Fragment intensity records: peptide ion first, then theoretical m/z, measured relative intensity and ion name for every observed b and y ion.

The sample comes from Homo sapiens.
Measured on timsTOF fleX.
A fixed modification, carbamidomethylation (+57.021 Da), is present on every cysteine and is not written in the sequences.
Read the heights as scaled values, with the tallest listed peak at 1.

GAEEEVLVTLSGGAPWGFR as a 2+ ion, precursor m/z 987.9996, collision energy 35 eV
    615.262 0.73 "b6"
    662.341 0.76 "y5"
    728.346 0.76 "b7"
    733.378 0.77 "y6"
    790.399 0.49 "y7"
    827.415 0.78 "b8"
    928.462 0.62 "b9"
    934.453 1.00 "y9"
    1041.546 0.62 "b10"
    1128.578 0.45 "b11"

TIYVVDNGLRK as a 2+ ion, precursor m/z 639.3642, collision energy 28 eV
    378.202 0.37 "b3"
    477.271 0.43 "b4"
    576.339 0.44 "b5"
    587.362 0.81 "y5"
    691.366 0.29 "b6"
    702.389 0.34 "y6"
    801.458 1.00 "y7"
    900.526 0.60 "y8"
    1063.589 0.53 "y9"
    1131.616 0.20 "b10"

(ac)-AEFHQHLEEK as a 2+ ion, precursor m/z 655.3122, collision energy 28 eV
    276.155 1.00 "y2"
    405.198 0.32 "y3"
    527.225 0.78 "b4"
    655.283 0.98 "b5"
    655.341 0.85 "y5"
    920.458 0.49 "y7"
    1163.512 0.75 "b9"

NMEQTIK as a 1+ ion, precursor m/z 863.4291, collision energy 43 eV
    375.133 0.87 "b3"
    489.303 0.71 "y4"
    503.192 0.81 "b4"
    604.240 0.50 "b5"
    618.346 0.38 "y5"
    717.324 1.00 "b6"

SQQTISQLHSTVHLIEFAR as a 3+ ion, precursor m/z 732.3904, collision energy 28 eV
    216.098 0.45 "b2"
    344.156 0.44 "b3"
    445.204 0.41 "b4"
    522.267 0.26 "y4"
    586.825 1.00 "y10^2"
    635.351 0.67 "y5"
    645.320 0.18 "b6"
    655.354 1.00 "y11^2"
    711.896 0.66 "y12^2"
    724.368 0.61 "b13^2"
    773.379 0.41 "b7"
    775.926 0.32 "y13^2"
    819.442 0.95 "y14^2"
    875.984 0.47 "y15^2"
    926.507 0.65 "y16^2"
    984.562 0.21 "y8"
    990.537 0.91 "y17^2"
    1023.522 0.36 "b9"
    1309.701 0.23 "y11"

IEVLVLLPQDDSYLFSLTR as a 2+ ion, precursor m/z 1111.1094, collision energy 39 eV
    342.202 0.65 "b3"
    455.286 0.48 "b4"
    476.283 0.75 "y4"
    554.355 0.77 "b5"
    623.351 0.59 "y5"
    667.439 0.91 "b6"
    780.523 1.00 "b7"
    986.531 0.48 "y8"
    1441.696 0.40 "y12"

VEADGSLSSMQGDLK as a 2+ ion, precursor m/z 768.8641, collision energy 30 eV
    260.197 0.67 "y2"
    375.224 0.57 "y3"
    415.182 0.10 "b4"
    559.236 0.70 "b6"
    672.320 0.21 "b7"
    691.344 0.39 "y6"
    759.352 0.35 "b8"
    778.376 1.00 "y7"
    865.408 0.81 "y8"
    978.492 0.43 "y9"
    1065.525 0.79 "y10"
    1105.483 0.12 "b11"
    1122.546 0.74 "y11"
    1237.573 0.37 "y12"
    1277.531 0.24 "b13"
    1308.610 0.85 "y13"

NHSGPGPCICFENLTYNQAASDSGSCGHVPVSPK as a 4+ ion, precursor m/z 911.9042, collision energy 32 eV
    244.166 0.56 "y2"
    460.706 0.73 "b9^2"
    550.237 0.58 "b6"
    606.296 0.80 "y12^2"
    663.809 0.48 "y13^2"
    678.777 0.62 "b12^2"
    707.325 0.78 "y14^2"
    735.798 0.83 "b13^2"
    763.446 0.52 "y7"
    778.362 0.70 "y16^2"
    792.340 0.57 "b14^2"
    807.320 0.82 "b8"
    842.391 0.36 "y17^2"
    842.864 0.77 "b15^2"
    899.413 1.00 "y18^2"
    920.404 0.52 "b9"
    924.396 0.60 "b16^2"
    980.945 0.99 "y19^2"
    981.417 0.58 "b17^2"
    1031.468 0.66 "y20^2"
    1045.446 0.69 "b18^2"
    1080.435 0.18 "b10"
    1088.010 0.48 "y21^2"
    1116.484 0.32 "b20^2"
    1145.032 0.43 "y22^2"
    1209.553 0.39 "y23^2"
    1211.584 0.56 "y12"
    1283.087 0.35 "y24^2"
    1413.643 0.51 "y14"

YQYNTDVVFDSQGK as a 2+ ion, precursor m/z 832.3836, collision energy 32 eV
    204.134 0.07 "y2"
    292.129 1.00 "b2"
    569.235 0.47 "b4"
    681.320 0.32 "y6"
    780.389 0.44 "y7"
    785.310 0.26 "b6"
    884.378 0.44 "b7"
    994.484 0.17 "y9"
    1209.575 0.09 "y11"

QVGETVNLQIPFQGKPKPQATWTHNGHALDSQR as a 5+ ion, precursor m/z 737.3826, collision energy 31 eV
    228.134 0.57 "b2"
    499.244 1.00 "y9^2"
    505.237 0.62 "y4"
    567.774 0.52 "y10^2"
    614.314 0.52 "b6"
    618.321 0.48 "y5"
    689.358 0.42 "y6"
    711.337 0.52 "y12^2"
    728.357 0.97 "b7"
    841.441 0.22 "b8"
    883.438 0.60 "y8"
    969.500 0.47 "b9"
    1082.584 0.22 "b10"
    1252.631 0.79 "y22^2"

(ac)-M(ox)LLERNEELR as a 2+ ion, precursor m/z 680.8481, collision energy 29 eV
    417.246 1.00 "y3"
    545.264 0.57 "b4"
    546.288 0.54 "y4"
    815.408 0.32 "b6"
    816.432 0.43 "y6"
    944.451 0.88 "b7"
    945.475 0.32 "y7"
    1058.559 0.50 "y8"
    1186.577 0.50 "b9"

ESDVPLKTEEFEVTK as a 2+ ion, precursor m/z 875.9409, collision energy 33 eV
    431.177 0.99 "b4"
    881.425 0.13 "y7"
    982.473 0.99 "y8"
    1110.568 0.63 "y9"
    1320.705 1.00 "y11"